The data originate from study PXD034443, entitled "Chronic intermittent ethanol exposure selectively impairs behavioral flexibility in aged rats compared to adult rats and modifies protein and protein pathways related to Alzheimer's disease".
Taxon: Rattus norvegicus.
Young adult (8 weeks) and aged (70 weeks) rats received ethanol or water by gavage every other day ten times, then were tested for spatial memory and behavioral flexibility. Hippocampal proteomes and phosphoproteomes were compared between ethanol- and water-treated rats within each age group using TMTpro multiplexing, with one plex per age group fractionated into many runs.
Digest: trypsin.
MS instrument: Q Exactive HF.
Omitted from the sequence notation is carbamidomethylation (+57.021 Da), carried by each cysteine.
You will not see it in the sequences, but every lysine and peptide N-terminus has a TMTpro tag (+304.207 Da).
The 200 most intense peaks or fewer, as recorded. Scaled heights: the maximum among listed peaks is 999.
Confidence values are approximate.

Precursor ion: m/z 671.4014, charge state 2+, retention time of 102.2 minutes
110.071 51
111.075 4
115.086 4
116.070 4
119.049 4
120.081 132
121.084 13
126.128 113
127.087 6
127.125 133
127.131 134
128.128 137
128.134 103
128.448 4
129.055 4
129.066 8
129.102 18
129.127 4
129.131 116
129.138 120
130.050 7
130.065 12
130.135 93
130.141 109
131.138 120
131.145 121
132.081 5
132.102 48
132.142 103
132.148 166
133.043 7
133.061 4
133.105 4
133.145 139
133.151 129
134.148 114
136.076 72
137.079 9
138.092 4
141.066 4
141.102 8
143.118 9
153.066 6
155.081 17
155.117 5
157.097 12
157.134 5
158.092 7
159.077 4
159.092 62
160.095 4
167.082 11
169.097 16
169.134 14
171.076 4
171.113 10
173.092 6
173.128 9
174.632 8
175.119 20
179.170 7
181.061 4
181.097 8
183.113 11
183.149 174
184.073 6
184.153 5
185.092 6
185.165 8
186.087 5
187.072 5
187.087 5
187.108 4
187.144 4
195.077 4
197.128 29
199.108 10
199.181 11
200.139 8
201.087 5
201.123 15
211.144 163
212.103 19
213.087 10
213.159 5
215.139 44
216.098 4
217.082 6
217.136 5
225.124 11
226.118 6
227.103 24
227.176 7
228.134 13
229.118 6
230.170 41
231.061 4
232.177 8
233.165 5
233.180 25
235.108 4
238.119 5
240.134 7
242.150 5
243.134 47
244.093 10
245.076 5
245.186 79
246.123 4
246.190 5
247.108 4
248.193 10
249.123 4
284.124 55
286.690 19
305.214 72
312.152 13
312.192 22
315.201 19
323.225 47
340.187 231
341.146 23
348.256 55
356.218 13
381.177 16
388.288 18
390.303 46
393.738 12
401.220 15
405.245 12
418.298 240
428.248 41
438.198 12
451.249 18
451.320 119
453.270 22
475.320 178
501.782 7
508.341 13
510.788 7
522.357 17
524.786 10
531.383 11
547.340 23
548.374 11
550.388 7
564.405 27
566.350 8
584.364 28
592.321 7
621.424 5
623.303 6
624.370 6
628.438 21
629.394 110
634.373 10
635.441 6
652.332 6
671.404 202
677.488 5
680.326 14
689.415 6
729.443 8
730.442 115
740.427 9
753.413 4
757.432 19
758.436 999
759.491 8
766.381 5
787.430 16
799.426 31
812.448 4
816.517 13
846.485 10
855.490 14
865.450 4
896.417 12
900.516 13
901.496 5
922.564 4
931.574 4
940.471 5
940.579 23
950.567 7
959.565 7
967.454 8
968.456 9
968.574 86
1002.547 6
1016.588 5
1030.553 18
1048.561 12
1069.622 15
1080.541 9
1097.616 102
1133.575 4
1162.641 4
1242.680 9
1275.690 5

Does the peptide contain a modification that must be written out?
No reportable modification.

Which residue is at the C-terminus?
Leucine or isoleucine, i.e. L/I.

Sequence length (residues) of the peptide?
The peptide has 10 residues.

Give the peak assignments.
245.186 (y2) | 584.364 (y5) | 418.298 (b1) | 475.320 (b2) | 629.394 (b4) | 758.436 (b5) | 855.490 (b6) | 968.574 (b7) | 1097.616 (b8) | 227.176 (y2-H2O) | 356.218 (y3-H2O) | 566.350 (y5-H2O) | 740.427 (b5-H2O) | 950.567 (b7-H2O) | 390.303 (a1) | 730.442 (a5) | 940.579 (a7) | 1069.622 (a8) | 671.404 (precursor++) | 127.087 (int(GP-CO)) | 155.081 (int(GP)) | 159.077 (int(GE-CO)) | 183.149 (int(PL-CO)) | 187.072 (int(GE)) | 199.108 (int(EP-CO)) | 211.144 (int(PL)) | 212.103 (int(GPG)) | 215.139 (int(LE-CO)) | 225.124 (int(LE-H2O)) | 227.103 (int(EP)) | 243.134 (int(LE)) | 284.124 (int(PGE)) | 340.187 (int(EPL)) | 341.146 (int(GPGE)) | 381.177 (int(PGEP)) | 453.270 (int(PLEL)) | 623.303 (int(PGEPLE)) | 305.214 (cleaved tag) | 126.128 (reporter) | 127.125 (reporter) | 127.131 (reporter) | 128.128 (reporter) | 128.134 (reporter) | 129.127 (reporter) | 129.131 (reporter) | 129.138 (reporter) | 130.135 (reporter) | 130.141 (reporter) | 131.138 (reporter) | 131.145 (reporter) | 132.142 (reporter) | 132.148 (reporter) | 133.145 (reporter) | 133.151 (reporter) | 134.148 (reporter) | 184.153 (int(PL-CO) isotope) | 246.190 (y2 isotope)

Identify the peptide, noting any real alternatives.
IGPGEPLELL - secure

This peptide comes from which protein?
Immunoglobulin superfamily member 8 (Igsf8, A0A8I6ANQ3), residues 364 to 373.